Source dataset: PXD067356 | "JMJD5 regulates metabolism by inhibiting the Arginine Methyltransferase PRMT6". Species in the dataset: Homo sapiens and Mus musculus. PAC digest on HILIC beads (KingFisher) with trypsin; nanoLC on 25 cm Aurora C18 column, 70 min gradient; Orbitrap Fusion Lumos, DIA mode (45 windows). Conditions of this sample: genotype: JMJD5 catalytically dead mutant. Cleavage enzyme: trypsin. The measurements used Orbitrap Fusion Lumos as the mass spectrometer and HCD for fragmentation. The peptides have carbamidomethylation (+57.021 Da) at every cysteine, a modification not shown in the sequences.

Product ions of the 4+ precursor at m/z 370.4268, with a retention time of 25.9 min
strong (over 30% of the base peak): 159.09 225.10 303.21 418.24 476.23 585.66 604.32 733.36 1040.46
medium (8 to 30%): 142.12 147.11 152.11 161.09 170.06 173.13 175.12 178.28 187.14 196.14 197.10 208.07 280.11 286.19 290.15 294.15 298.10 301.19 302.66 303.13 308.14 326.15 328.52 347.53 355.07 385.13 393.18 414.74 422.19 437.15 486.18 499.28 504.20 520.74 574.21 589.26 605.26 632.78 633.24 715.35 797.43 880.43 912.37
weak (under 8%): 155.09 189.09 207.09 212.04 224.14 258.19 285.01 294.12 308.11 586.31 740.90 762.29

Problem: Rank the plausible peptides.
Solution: LTSHCFEWDRK 99%

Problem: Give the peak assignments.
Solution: y1 147.11; y2²⁺ 152.11; Imm-W 159.09; internal TS-CO 161.09; a2 187.14; internal TS 189.09; internal SH-CO 197.10; internal SH-H2O 207.09; internal SH 225.10; internal CF-CO 280.11; y2-NH3 286.19; y6³⁺ 294.15; internal HC 298.10; y4²⁺ 302.66; y2 303.21; internal CF 308.11; internal TSH-H2O 308.14; internal TSH 326.15; internal SHC 385.13; y8³⁺ 393.18; y3 418.24; y9³⁺ 422.19; internal CFE 437.15; internal TSHC 486.18; y7²⁺ 520.74; internal HCFE 574.21; y4-H2O 586.31; y8²⁺ 589.26; y4 604.32; y9²⁺ 632.78; y5-H2O 715.35; y5 733.36; y6 880.43; y7 1040.46

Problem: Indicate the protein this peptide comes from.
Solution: Disks large-associated protein 5 (DLGAP5, Q15398, Homo sapiens), residues 444 to 454.